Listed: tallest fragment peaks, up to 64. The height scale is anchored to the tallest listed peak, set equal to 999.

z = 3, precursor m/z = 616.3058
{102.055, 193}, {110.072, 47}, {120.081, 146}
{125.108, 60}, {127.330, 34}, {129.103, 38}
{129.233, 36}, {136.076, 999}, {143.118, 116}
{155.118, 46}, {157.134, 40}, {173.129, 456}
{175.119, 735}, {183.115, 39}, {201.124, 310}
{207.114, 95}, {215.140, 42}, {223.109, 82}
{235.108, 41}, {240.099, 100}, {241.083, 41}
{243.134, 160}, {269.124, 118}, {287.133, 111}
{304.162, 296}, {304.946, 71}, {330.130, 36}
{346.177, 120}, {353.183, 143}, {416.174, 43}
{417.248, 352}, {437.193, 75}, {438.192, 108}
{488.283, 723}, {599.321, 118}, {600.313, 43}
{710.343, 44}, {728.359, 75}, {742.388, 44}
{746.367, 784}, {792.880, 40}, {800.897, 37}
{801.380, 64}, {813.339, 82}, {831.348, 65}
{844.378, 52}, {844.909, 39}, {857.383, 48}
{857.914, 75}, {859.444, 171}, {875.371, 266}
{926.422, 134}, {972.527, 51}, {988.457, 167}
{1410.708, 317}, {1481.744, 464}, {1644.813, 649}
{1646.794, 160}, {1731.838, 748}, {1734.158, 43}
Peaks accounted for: 175.119 is y(1) +R | 304.162 is y(2) +E | 417.248 is y(3) +I | 488.283 is y(4) +A | 746.367 is y(6) +EE | 859.444 is y(7) +L | 972.527 is y(8) +L | 1646.794 is y(14) | 201.124 is b(2) +LS | 875.371 is b(8) | 988.457 is b(9) +L | 287.133 is y(2)-NH3 | 599.321 is y(5)-H2O | 728.359 is y(6)-H2O | 183.115 is b(2)-H2O | 346.177 is b(3)-H2O | 173.129 is a(2) | 207.114 is internal-YA-CO | 215.140 is internal-LE-CO | 235.108 is internal-YA | 243.134 is internal-LE | 330.130 is internal-EEA | 102.055 is immonium E | 136.076 is immonium Y
Best hit: LSYATSLDLLEEAIER with an aluminium ion in place of three protons (+23.958 Da) (unlocalised)
Match probability: 0.90
Source protein: Aspartate aminotransferase (aspB, P53001)
Location: 369-384
Organism: Bacillus subtilis

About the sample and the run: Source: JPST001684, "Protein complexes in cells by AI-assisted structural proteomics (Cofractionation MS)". Organism of origin: Bacillus subtilis subsp. subtilis str. 168. The sample: strain: 168. Digestion protease: trypsin. MS instrument: Q Exactive.